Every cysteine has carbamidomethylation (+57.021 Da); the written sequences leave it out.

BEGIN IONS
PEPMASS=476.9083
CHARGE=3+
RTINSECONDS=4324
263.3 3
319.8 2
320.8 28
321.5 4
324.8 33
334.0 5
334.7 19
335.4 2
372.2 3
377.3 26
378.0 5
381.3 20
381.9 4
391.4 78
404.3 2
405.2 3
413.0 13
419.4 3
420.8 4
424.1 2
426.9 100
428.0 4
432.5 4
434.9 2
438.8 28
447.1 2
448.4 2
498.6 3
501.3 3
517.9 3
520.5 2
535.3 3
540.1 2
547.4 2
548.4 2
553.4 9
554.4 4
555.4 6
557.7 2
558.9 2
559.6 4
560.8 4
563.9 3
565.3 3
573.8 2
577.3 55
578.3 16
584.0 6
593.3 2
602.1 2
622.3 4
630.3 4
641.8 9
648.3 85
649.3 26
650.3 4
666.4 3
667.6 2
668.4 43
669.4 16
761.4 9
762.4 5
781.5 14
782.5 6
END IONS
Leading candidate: DPRWLIAGKEDE [secure, 99%]
Monoisotopic mass: 1427.7045 Da
Precursor error: -1.0 ppm
Order not fixed by the main ion series: P2-W4, G8-D11
Assigned peaks: [(324.8, "y(6)++"), (334.7, "b(5)++"), (381.3, "y(7)++"), (391.4, "b(6)++"), (426.9, "b(7)++"), (438.8, "y(11)+++"), (555.4, "b(4)"), (577.3, "y(5)"), (578.3, "y(5) iso1"), (641.8, "b(11)++"), (648.3, "y(6)"), (649.3, "y(6) iso1"), (668.4, "b(5)"), (669.4, "b(5) iso1"), (761.4, "y(7)"), (762.4, "y(7) iso1"), (781.5, "b(6)"), (782.5, "b(6) iso1")]

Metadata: This one is from Schizosaccharomyces pombe OY26. Conditions of this sample: strain: oy26; material: whole cell lysate; extract: in-gel digest with AspN. Peptides were generated by digestion with Asp-N. The mass spectrometer used was LTQ Orbitrap Elite, with CID as the fragmentation method. Fragment masses are of low resolution, good to about 0.5 m/z.